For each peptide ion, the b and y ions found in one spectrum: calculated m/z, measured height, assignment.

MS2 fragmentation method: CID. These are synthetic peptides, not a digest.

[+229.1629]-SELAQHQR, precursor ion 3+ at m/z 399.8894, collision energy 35
175.119 23 y(1)
220.622 27 y(3)²⁺
284.651 21 y(4)²⁺
303.178 49 y(2)
317.202 1 b(1)
320.170 100 y(5)²⁺
376.712 62 y(6)²⁺
440.236 84 y(3)
441.233 39 y(7)²⁺
446.245 62 b(2)
448.245 24 b(6)²⁺
512.275 21 b(7)²⁺
559.329 70 b(3)
568.295 37 y(4)
630.366 40 b(4)
639.332 11 y(5)
758.425 17 b(5)

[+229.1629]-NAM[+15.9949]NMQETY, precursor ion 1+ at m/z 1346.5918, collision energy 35
415.250 7 b(2)
562.286 9 b(3)
676.329 11 b(4)
785.313 1 y(6)
807.369 29 b(5)
932.349 3 y(7)
935.428 37 b(6)
1003.386 3 y(8)
1064.470 100 b(7)
1165.518 91 b(8)

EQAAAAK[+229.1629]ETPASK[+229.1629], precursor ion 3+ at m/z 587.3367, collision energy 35
258.108 1 b(2)
316.202 16 y(4)²⁺
329.146 2 b(3)
366.726 2 y(5)²⁺
376.276 5 y(1)
400.183 3 b(4)
431.248 2 y(6)²⁺
450.261 5 b(7)²⁺
463.308 8 y(2)
471.220 2 b(5)
514.782 9 b(8)²⁺
534.345 9 y(3)
542.257 5 b(6)
565.306 100 b(9)²⁺
609.877 6 y(7)²⁺
613.833 2 b(10)²⁺
631.398 100 y(4)
645.395 9 y(8)²⁺
649.351 3 b(11)²⁺
680.914 9 y(9)²⁺
692.867 2 b(12)²⁺
716.432 3 y(10)²⁺
732.445 8 y(5)
751.951 9 y(11)²⁺
861.488 4 y(6)
1129.605 3 b(9)

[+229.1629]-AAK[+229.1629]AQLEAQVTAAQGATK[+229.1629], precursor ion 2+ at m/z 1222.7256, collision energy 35
376.276 14 y(1)
477.323 8 y(2)
548.361 6 y(3)
605.382 28 y(4)
685.414 8 b(9)²⁺
729.502 39 b(3)
733.441 8 y(5)
734.948 19 b(10)²⁺
785.472 17 b(11)²⁺
800.539 14 b(4)
804.478 28 y(6)
820.990 25 b(12)²⁺
822.960 11 y(14)²⁺
856.509 19 b(13)²⁺
858.478 3 y(15)²⁺
875.515 28 y(7)
920.538 8 b(14)²⁺
928.598 25 b(5)
949.049 22 b(15)²⁺
976.562 67 y(8)
984.568 8 b(16)²⁺
1035.091 22 b(17)²⁺
1037.107 19 y(16)²⁺
1041.682 44 b(6)
1072.626 61 y(17)²⁺
1075.631 22 y(9)
1170.725 100 b(7)
1203.689 19 y(10)
1241.762 33 b(8)
1274.727 67 y(11)
1369.820 33 b(9)
1403.769 36 y(12)
1468.889 100 b(10)
1516.853 28 y(13)
1569.937 19 b(11)
1640.974 39 b(12)
1644.912 17 y(14)
1712.011 44 b(13)
1715.949 47 y(15)
1840.069 31 b(14)
1897.091 11 b(15)
1968.128 17 b(16)

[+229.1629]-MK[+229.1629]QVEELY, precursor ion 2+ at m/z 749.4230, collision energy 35
361.211 1 b(1)
424.208 6 y(3)
473.301 10 b(4)²⁺
537.823 30 b(5)²⁺
602.344 100 b(6)²⁺
658.886 100 b(7)²⁺
718.469 3 b(2)
846.527 3 b(3)
945.596 3 b(4)
1074.638 3 b(5)
1137.635 3 y(7)
1203.681 2 b(6)

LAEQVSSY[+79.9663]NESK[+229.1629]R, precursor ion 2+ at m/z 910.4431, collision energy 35
442.230 7 b(4)
532.377 5 y(2)
541.298 4 b(5)
619.409 17 y(3)
640.298 16 y(8)²⁺
689.832 7 y(9)²⁺
715.362 3 b(7)
748.451 6 y(4)
753.861 7 y(10)²⁺
818.383 9 y(11)²⁺
823.387 4 b(12)²⁺
853.901 53 y(12)²⁺
862.494 100 y(5)
1072.435 3 b(9)
1105.524 7 y(6)
1192.556 5 y(7)
1201.477 3 b(10)
1279.588 18 y(8)
1378.656 6 y(9)
1645.767 5 b(12)

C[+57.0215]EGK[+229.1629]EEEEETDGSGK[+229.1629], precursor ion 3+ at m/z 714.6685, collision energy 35
290.081 6 b(2)
347.102 4 b(3)
352.684 4 b(4)²⁺
376.276 16 y(1)
397.216 3 y(6)²⁺
417.205 4 b(5)²⁺
433.297 77 y(2)
481.726 6 b(6)²⁺
520.329 45 y(3)
526.259 4 y(8)²⁺
546.247 18 b(7)²⁺
577.351 100 y(4)
590.780 1 y(9)²⁺
610.769 32 b(8)²⁺
655.301 5 y(10)²⁺
675.290 68 b(9)²⁺
692.378 87 y(5)
704.360 8 b(4)
725.814 19 b(10)²⁺
783.327 99 b(11)²⁺
793.425 62 y(6)
811.838 30 b(12)²⁺
833.402 11 b(5)
855.354 52 b(13)²⁺
883.865 10 b(14)²⁺
898.452 3 y(12)²⁺
922.468 20 y(7)
926.962 25 y(13)²⁺
962.445 12 b(6)
1051.510 9 y(8)
1091.488 12 b(7)
1180.553 3 y(9)
1220.530 5 b(8)
1349.573 2 b(9)

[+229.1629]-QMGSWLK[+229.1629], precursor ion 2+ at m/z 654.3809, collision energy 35
358.229 64 b(1)
376.276 54 y(1)
489.360 72 y(2)
546.291 21 b(3)
633.323 28 b(4)
675.439 25 y(3)
762.471 20 y(4)
819.402 100 b(5)
932.486 36 b(6)
950.533 88 y(6)

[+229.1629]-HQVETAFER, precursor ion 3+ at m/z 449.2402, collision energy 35
175.119 13 y(1)
184.118 3 b(1)²⁺
226.119 1 y(3)²⁺
248.147 79 b(2)²⁺
297.682 83 b(3)²⁺
304.162 9 y(2)
312.161 5 y(5)²⁺
362.203 100 b(4)²⁺
367.229 57 b(1)
376.682 2 y(6)²⁺
412.727 36 b(5)²⁺
426.217 5 y(7)²⁺
490.246 4 y(8)²⁺
495.288 43 b(2)
522.267 41 y(4)
586.301 8 b(8)²⁺
594.356 16 b(3)
623.315 87 y(5)
723.399 8 b(4)
752.357 74 y(6)
851.426 9 y(7)

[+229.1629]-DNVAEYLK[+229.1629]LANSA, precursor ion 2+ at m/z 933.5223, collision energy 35
345.197 14 b(1)
459.240 17 b(2)
558.308 21 b(3)
629.346 16 b(4)
696.400 93 b(8)²⁺
704.406 1 y(11)²⁺
752.942 82 b(9)²⁺
758.388 35 b(5)
761.427 2 y(12)²⁺
788.461 57 b(10)²⁺
832.509 24 y(6)
845.482 100 b(11)²⁺
888.998 27 b(12)²⁺
921.452 8 b(6)
945.593 10 y(7)
1034.536 19 b(7)
1108.656 25 y(8)
1237.699 15 y(9)
1308.736 22 y(10)
1391.793 5 b(8)
1407.804 4 y(11)
1504.878 4 b(9)
1521.847 11 y(12)
1575.915 1 b(10)

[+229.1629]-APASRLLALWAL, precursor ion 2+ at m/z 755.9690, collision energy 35
301.207 17 b(1)
389.218 2 y(3)
398.260 1 b(2)
413.261 3 b(6)²⁺
469.297 5 b(3)
505.321 11 b(8)²⁺
521.824 1 y(9)²⁺
556.329 2 b(4)
557.343 1 y(10)²⁺
561.863 38 b(9)²⁺
573.340 2 y(5)
605.869 3 y(11)²⁺
654.903 94 b(10)²⁺
686.424 2 y(6)
690.422 100 b(11)²⁺
712.430 10 b(5)
799.508 3 y(7)
825.514 2 b(6)
938.598 6 b(7)
955.609 1 y(8)
1009.636 8 b(8)
1042.641 2 y(9)
1113.678 1 y(10)
1122.720 19 b(9)
1210.731 55 y(11)
1308.799 2 b(10)

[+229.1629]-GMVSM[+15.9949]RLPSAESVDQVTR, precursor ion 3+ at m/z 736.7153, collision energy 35
503.294 100 y(4)
702.862 20 b(11)²⁺
717.389 20 y(6)
804.421 20 y(7)
853.426 60 b(14)²⁺
1017.513 20 b(17)²⁺

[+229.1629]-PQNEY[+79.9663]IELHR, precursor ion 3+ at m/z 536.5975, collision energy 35
156.593 2 y(2)²⁺
175.119 20 y(1)
213.135 6 y(3)²⁺
277.656 4 y(4)²⁺
312.178 34 y(2)
327.223 3 b(1)
334.198 21 y(5)²⁺
425.262 68 y(3)
455.282 68 b(2)
520.234 29 y(7)²⁺
554.305 100 y(4)
569.324 45 b(3)
577.255 14 y(8)²⁺
641.285 1 y(9)²⁺
667.389 76 y(5)
698.367 90 b(4)
717.337 33 b(9)²⁺
910.418 32 y(6)
941.397 53 b(5)
1039.461 2 y(7)
1054.481 9 b(6)
1183.523 12 b(7)
1296.607 6 b(8)

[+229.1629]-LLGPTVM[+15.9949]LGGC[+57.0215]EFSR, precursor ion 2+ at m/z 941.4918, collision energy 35
343.254 89 b(1)
409.219 19 y(3)
456.338 100 b(2)
463.213 1 y(8)²⁺
513.360 75 b(3)
538.262 6 y(4)
586.265 4 y(10)²⁺
610.413 3 b(4)
685.316 7 y(12)²⁺
698.293 10 y(5)
711.460 23 b(5)
713.826 7 y(13)²⁺
755.314 15 y(6)
770.368 9 y(14)²⁺
810.529 46 b(6)
812.336 38 y(7)
925.420 30 y(8)
957.564 14 b(7)
1070.648 13 b(8)
1072.455 26 y(9)
1127.670 10 b(9)
1171.523 10 y(10)
1184.691 7 b(10)
1272.571 4 y(11)
1344.722 6 b(11)
1369.624 31 y(12)
1426.645 59 y(13)
1473.764 9 b(12)
1539.729 30 y(14)
1620.833 1 b(13)
1707.865 5 b(14)